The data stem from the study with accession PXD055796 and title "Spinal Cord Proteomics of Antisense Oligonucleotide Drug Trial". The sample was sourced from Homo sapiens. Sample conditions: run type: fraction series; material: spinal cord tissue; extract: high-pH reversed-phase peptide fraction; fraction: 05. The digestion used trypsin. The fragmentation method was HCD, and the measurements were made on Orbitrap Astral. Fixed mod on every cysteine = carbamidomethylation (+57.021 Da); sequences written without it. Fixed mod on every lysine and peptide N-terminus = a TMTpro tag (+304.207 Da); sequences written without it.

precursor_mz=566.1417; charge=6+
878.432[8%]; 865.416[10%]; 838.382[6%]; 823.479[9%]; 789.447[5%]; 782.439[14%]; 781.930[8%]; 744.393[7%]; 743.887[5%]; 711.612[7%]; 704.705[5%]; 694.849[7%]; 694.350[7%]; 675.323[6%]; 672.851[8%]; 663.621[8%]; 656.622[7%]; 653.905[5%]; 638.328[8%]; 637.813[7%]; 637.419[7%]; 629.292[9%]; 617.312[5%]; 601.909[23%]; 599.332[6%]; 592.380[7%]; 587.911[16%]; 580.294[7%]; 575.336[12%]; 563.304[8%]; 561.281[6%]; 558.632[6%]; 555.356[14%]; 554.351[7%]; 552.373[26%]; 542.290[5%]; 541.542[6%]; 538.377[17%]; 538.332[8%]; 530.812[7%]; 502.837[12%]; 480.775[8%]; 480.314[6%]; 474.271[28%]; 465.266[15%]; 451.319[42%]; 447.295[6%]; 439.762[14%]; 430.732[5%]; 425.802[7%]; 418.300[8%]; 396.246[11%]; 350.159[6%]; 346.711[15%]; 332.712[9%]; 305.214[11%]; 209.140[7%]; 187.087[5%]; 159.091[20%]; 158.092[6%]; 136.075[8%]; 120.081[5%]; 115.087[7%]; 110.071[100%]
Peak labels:
451.32 y1 +K
637.42 y3 +SV
823.48 y5 +DA
480.78 y6²⁺ +H
781.93 y12²⁺
418.30 b1 +L
555.36 b2 +H
346.71 b3²⁺ +H
396.25 b4²⁺ +V
439.76 b5²⁺ +S
575.34 b8²⁺ +SLA
782.44 b11²⁺ +WLD
474.27 b6-H2O²⁺
530.81 b7-H2O²⁺
563.30 parent-NH3⁶⁺
110.07 imm. H
159.09 imm. W
305.21 whole tag
Candidate: LHHVSSLAWLDEHTLVTTSHDASVK (0.99)
Mods: only the fixed ones
Monoisotopic mass: 3390.8181 Da
Intensity explained: 47%
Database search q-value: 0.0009
Protein: WD repeat-containing protein 1 (WDR1, O75083)
Observed mass: 3390.807 Da